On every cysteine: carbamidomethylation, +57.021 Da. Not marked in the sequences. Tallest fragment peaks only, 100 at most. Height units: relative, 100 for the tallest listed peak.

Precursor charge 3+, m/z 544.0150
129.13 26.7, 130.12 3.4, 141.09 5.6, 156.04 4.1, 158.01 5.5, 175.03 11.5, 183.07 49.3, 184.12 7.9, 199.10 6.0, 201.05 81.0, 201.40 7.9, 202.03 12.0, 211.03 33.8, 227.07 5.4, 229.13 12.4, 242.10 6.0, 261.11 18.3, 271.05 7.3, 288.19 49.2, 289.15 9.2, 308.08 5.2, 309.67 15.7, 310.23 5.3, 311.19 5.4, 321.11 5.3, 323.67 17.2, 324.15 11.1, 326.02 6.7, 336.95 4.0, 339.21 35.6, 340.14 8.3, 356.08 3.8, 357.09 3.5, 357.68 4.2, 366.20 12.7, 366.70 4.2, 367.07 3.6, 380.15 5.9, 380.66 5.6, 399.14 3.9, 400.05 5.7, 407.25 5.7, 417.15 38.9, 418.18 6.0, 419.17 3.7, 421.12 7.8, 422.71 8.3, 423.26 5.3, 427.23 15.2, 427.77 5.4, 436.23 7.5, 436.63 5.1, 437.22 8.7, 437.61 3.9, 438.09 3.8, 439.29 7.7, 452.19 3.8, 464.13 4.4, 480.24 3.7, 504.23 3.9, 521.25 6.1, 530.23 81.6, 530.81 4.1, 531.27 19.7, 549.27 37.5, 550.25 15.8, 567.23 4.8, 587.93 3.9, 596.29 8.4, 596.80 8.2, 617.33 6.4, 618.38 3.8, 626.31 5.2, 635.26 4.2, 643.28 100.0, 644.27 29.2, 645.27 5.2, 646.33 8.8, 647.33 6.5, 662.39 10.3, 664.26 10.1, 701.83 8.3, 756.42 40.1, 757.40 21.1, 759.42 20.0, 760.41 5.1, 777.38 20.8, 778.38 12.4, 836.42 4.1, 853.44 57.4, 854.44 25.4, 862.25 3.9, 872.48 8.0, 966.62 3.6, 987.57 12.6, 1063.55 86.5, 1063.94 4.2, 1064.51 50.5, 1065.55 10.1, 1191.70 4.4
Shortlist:
1. DLPLKPIPLLIELR (99%)
Mods: none | Elemental formula: C78H136N18O19 | Calculated mass: 1629.0229 Da | Intensity explained: 60% | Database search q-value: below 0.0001 | Neutral mass: 1629.023 Da | Stretches of unproven order: D1-L2
Explained peaks: 175.03 -> y1; 288.19 -> y2; 417.15 -> y3; 530.23 -> y4; 643.28 -> y5; 756.42 -> y6; 853.44 -> y7; 427.23 -> y7^2; 966.62 -> y8; 1063.55 -> y9; 1191.70 -> y10; 596.29 -> y10^2; 701.83 -> y12^2; 229.13 -> b2; 326.02 -> b3; 439.29 -> b4; 567.23 -> b5; 664.26 -> b6; 777.38 -> b7; 987.57 -> b9; 158.01 -> y1-17; 271.05 -> y2-17; 399.14 -> y3-18; 626.31 -> y5-17; 211.03 -> b2-18; 308.08 -> b3-18; 421.12 -> b4-18; 549.27 -> b5-18; 646.33 -> b6-18; 759.42 -> b7-18; 201.05 -> a2; 644.27 -> y5 iso1; 757.40 -> y6 iso1; 778.38 -> b7 iso1; 854.44 -> y7 iso1

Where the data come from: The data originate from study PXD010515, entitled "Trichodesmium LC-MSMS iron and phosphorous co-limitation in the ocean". This one is from Trichodesmium erythraeum IMS101. Sample details: strain: IMS101. The proteins were cleaved with trypsin. Note that the instrument was Orbitrap Fusion. Fragment m/z values are accurate only to about 0.5.